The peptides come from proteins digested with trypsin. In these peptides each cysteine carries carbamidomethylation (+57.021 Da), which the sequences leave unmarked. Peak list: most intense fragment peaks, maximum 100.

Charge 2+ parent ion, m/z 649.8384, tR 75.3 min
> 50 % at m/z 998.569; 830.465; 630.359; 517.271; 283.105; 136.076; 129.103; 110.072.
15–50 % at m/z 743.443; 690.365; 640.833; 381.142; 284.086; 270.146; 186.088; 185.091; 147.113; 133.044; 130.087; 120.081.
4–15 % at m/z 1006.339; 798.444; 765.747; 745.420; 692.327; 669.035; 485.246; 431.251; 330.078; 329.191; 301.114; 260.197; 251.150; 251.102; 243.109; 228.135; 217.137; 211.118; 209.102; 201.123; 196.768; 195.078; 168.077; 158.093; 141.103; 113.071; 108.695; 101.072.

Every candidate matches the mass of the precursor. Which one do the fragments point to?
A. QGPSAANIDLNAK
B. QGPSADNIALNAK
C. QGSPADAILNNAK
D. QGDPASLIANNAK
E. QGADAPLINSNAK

D (QGDPASLIANNAK). Per candidate, the matched b and y ions number 2 for A, 3 for B, 3 for C, 8 for D and 2 for E.

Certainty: 0.99
Matched peaks: a1 at 101.072; y1-H2O at 129.103; y1-NH3 at 130.087; y1 at 147.113; a2 at 158.093; b2-H2O at 168.077; b2 at 186.088; y2-NH3 at 201.123; b3-H2O at 283.105; b3-NH3 at 284.086; b3 at 301.114; b4-NH3 at 381.142; y5 at 517.271; y6 at 630.359; precursor-H2O++ at 640.833; y7 at 743.443; y8 at 830.465; y10 at 998.569